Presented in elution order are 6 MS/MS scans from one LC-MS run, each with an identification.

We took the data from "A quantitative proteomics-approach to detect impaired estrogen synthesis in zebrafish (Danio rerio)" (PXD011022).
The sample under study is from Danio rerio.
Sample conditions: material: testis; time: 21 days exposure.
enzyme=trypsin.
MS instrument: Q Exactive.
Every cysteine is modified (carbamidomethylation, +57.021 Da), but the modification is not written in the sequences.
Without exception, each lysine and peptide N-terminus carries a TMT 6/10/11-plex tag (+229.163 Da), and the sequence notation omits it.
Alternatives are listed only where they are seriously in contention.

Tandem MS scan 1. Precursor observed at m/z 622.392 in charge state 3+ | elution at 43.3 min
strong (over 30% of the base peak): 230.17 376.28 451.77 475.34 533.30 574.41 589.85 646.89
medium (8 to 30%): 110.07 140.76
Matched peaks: y1 +K 376.28, y2 +V 475.34, y3 +V 574.41, b4++ 451.77, b5++ +Y 533.30, b6++ +I 589.85, whole tag 230.17
Suggested sequence: EKGEYILVVK
Chance of being right: 99%
Intensity explained: 84%; Backbone bonds with an ion: 6 of 9; Species: Danio rerio

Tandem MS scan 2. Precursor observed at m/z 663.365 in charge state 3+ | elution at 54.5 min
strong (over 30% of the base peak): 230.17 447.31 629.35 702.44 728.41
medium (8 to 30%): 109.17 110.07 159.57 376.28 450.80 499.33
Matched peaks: y1 +K 376.28, y2 +A 447.31, y5 +PGT 702.44, b4 629.35, b5 +V 728.41, whole tag 230.17
Suggested sequence: GDINVLLCGDPGTAK
Chance of being right: 90%
Intensity explained: 77%; Backbone bonds with an ion: 5 of 14; Species: Danio rerio

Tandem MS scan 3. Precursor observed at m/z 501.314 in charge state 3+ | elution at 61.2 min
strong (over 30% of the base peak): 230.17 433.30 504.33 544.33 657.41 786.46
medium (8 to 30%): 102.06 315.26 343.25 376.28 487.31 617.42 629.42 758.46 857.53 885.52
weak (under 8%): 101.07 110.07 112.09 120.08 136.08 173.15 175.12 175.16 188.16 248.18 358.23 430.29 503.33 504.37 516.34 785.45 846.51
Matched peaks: y1 +K 376.28, y2 +G 433.30, y3 +A 504.33, y4 +L 617.42, b1 +I 343.25, b2 +S 430.29, b3 +G 487.31, b4 +G 544.33, b5 +L 657.41, b6 +E 786.46, b7 +V 885.52, a1 315.26, a4 516.34, a5 629.42, a6 758.46, a7 857.53, immonium E 102.06, whole tag 230.17
Suggested sequence: ISGGLEVLAGK
Chance of being right: 99%
Intensity explained: 94%; Backbone bonds with an ion: 10 of 10; Species: Danio rerio

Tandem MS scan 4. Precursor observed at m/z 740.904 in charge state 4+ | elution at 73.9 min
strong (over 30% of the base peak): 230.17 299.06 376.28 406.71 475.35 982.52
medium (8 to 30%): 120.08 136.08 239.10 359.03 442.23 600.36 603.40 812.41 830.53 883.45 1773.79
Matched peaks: y1 +K 376.28, y2 +V 475.35, y3 +Q 603.40, y5 +VQ 830.53, b5 812.41, b5++ 406.71, b6 +A 883.45, b6++ 442.23, b7 +V 982.52, immonium F 120.08, immonium Y 136.08, whole tag 230.17
Suggested sequence: THTQDAVPLSLGQEFGGYVQQVK
Chance of being right: 90%
Intensity explained: 72%; Backbone bonds with an ion: 7 of 22; Species: Danio rerio

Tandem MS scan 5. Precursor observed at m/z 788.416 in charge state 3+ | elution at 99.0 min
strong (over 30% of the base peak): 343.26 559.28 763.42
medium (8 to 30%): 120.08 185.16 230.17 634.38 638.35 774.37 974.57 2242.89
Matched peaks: y5 559.28, y7 +SQ 774.37, b1 +L 343.26, b4 +YGA 634.38, b5 +E 763.42, immonium F 120.08, whole tag 230.17
Suggested sequence: LYGAELQPLDFISQPEASR
Chance of being right: 90%
Intensity explained: 76%; Backbone bonds with an ion: 5 of 18; Species: Danio rerio

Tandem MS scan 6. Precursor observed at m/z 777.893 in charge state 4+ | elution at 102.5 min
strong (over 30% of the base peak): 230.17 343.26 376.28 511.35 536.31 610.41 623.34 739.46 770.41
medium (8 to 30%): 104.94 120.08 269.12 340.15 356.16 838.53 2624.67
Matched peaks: y1 +K 376.28, y2 +C 536.31, y3 +S 623.34, y4 +F 770.41, b1 +L 343.26, b3 +PA 511.35, b4 +V 610.41, b5 +E 739.46, b6 +V 838.53, internal PGN 269.12, internal PGNS 356.16, immonium F 120.08, whole tag 230.17
Suggested sequence: LPAVEVQEEDPGNSLSMAELFSCK
Chance of being right: 90%
Intensity explained: 94%; Backbone bonds with an ion: 9 of 23; Species: Danio rerio